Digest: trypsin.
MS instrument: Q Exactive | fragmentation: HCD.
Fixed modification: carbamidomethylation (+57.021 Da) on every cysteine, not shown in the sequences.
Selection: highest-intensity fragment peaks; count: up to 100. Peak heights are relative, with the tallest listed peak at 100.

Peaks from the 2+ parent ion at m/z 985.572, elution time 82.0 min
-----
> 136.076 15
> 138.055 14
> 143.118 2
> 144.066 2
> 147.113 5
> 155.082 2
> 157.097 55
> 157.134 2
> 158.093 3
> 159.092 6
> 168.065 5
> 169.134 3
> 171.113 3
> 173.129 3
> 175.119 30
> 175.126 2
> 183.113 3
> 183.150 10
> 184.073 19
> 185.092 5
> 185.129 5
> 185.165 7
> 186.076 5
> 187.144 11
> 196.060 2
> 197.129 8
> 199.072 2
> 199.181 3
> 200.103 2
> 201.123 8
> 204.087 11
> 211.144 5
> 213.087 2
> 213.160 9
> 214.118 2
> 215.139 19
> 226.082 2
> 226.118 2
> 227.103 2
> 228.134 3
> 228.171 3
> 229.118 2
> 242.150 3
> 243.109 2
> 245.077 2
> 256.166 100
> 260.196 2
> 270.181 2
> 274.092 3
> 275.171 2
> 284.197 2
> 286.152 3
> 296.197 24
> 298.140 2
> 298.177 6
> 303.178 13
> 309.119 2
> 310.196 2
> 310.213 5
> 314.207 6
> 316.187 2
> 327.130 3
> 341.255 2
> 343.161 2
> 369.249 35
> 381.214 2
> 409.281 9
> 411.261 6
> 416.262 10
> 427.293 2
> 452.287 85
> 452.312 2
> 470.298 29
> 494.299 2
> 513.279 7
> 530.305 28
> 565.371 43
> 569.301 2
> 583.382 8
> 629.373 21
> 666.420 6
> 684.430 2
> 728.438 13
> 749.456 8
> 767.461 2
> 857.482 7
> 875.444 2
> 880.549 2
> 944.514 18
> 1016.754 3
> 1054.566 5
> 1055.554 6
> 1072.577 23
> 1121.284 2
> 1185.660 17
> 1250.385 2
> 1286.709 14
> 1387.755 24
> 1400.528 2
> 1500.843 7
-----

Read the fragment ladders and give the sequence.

The precursor sits at m/z 985.572 with charge 2+, so the neutral mass is 1969.129 Da.

y ions read from the C-terminal end; the starting point is water plus a proton (19.018):
y1 175.119: +156.101 = R
y2 303.178: +128.059 = Q
y3 416.262: +113.084 = L/I
y4 530.305: +114.043 = N
y5 629.373: +99.068 = V
y6 728.438: +99.065 = V
y7 857.482: +129.044 = E
y8 944.514: +87.032 = S
y9 1072.577: +128.063 = Q
y10 1185.660: +113.083 = L/I
y11 1286.709: +101.049 = T
y12 1387.755: +101.046 = T
y13 1500.843: +113.088 = L/I
MH+ exceeds the last y ion by 469.29, corresponding to a stretch of undetermined residues

The b-ion series, read from the N-terminus, with a start of 1.007 (one proton):
b 157.097: +156.090 = maybe R, or G + V; order not shown
b 256.166: +99.069 = V
b 369.249: +113.083 = L/I
b 470.298: +101.049 = T
b 583.382: +113.084 = L/I
b 684.430: +101.048 = T

What the steps support is <gap 156.090>VLTLTTLQSEVVNLQR; they leave the rest open. L stands for leucine or isoleucine, which have the same mass.

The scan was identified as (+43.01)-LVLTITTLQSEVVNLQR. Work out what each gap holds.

156.090 = (+43.01)-L (calculated 156.090)
Its calculated mass is 1969.121 Da, and the precursor gives 1969.129.

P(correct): 0.90
Assigned peaks: b1 157.10, y1-NH3 158.09, y1 175.12, int VL-CO 185.17, int LT-CO 187.14, int LT-H2O 197.13, int EV-CO 201.12, int VL 213.16, int VN 214.12, int LT 215.14, int NL 228.13, a2 228.17, int EV 229.12, int LQ 242.15, b2 256.17, y2-NH3 286.15, int VLT-H2O 296.20, int TIT-H2O 298.18, y2 303.18, int VLT 314.21, int TIT 316.19, a3 341.26, b3 369.25, y3 416.26, int VLTI 427.29, b4-H2O 452.29, b4 470.30, y4-NH3 513.28, y4 530.31, b5-H2O 565.37, b5 583.38, y5 629.37, b6-H2O 666.42, b6 684.43, y6 728.44, b7-H2O 767.46, y7 857.48, b8-H2O 880.55, y8 944.51, y9-H2O 1054.57, y9-NH3 1055.55, y9 1072.58, y10 1185.66, y11 1286.71, y12 1387.76, y13 1500.84